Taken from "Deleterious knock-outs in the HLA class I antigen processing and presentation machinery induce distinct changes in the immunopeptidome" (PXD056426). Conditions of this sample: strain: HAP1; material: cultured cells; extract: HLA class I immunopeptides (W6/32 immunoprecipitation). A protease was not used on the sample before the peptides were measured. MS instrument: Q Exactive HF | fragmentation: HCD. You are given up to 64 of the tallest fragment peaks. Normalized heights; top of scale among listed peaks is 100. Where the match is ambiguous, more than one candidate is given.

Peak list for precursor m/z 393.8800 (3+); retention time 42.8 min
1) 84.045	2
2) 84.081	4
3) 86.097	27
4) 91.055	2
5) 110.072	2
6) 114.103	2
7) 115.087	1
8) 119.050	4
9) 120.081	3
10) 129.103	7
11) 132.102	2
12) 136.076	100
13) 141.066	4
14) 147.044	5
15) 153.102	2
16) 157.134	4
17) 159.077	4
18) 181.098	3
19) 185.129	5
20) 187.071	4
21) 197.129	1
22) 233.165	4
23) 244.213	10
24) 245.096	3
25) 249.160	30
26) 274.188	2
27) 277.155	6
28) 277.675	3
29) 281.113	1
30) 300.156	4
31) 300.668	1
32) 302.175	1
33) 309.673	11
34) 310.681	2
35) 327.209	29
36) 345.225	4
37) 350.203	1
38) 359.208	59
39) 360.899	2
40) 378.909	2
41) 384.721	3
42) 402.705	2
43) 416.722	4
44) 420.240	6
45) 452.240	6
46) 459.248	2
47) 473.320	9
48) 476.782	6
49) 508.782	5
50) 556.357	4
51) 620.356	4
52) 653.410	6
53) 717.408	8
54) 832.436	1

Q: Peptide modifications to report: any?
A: Yes. What should be reported: oxidation on M6.

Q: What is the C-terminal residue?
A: V, valine.

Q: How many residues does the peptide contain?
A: 10 residues in total.

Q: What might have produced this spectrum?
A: YLADPM[Oxidation]KARV (99%)

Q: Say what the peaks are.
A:
ion	m/z
Imm-Y	136.08
y6^2	359.21
a2	249.16
y6-CH4SO^2	327.21
Imm-L/I	86.10
y4	473.32
y6	717.41
y6-CH4SO	653.41
y8^2	452.24
b2	277.16
y9-CH4SO^2	476.78
y8-CH4SO^2	420.24
y9^2	508.78
LA internal	185.13
LA-CO internal	157.13
y5-CH4SO	556.36
LAD internal	300.16
AD internal	187.07
Imm-K-NH3	84.08
y7^2	416.72
y3	345.23
y5	620.36
AD-CO internal	159.08
PM[Oxidation] internal	245.10
y7-CH4SO^2	384.72
y5^2	310.68
y2	274.19
y7	832.44

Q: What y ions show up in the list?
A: y2, y3, y4, y5, y6, y7, y8 and y9.

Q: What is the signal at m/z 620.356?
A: Peak m/z 620.356 -> y5: the last 5 residues (MKARV), charge 1+.

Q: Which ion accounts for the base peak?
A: The ion observed at m/z 136.076 is Imm-Y. It represents the immonium ion of tyrosine.